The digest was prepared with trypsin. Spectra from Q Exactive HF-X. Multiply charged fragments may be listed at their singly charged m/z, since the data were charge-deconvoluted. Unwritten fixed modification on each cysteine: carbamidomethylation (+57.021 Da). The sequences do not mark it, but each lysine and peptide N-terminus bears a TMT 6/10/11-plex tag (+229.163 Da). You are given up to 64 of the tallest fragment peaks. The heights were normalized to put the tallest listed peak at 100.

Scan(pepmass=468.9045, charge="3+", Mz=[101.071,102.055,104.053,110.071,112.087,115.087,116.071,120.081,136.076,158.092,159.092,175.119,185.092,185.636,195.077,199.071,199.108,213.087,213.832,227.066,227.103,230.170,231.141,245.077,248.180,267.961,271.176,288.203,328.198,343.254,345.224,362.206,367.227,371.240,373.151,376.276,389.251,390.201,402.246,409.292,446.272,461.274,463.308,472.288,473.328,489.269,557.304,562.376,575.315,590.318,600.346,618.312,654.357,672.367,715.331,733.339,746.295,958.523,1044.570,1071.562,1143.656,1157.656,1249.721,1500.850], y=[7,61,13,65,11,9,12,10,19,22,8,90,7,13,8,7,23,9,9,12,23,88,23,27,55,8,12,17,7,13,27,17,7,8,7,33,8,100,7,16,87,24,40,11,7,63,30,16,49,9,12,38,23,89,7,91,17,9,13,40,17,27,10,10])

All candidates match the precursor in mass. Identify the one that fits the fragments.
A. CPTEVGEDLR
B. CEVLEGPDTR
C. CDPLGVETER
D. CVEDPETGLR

D
How many b and y ions does each candidate match? 3 for A, 3 for B, 2 for C and 10 for D.

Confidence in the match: firm
Peak identities: Imm-E (102.055), Imm-R-NH3 (112.087), y1-NH3 (158.092), y1 (175.119), int(DP-CO) (185.092), int(PE-CO) (199.108), int(DP) (213.087), int(ED-H2O) (227.066), int(PE) (227.103), cleaved tag (230.170), int(ED) (245.077), y2-NH3 (271.176), y2 (288.203), y3-NH3 (328.198), y3 (345.224), a1 (362.206), b1 (390.201), y4 (446.272), a2 (461.274), b2 (489.269), y5-H2O (557.304), y5 (575.315), a3 (590.318), b3 (618.312), y6-H2O (654.357), y6 (672.367), b4-H2O (715.331), b4 (733.339)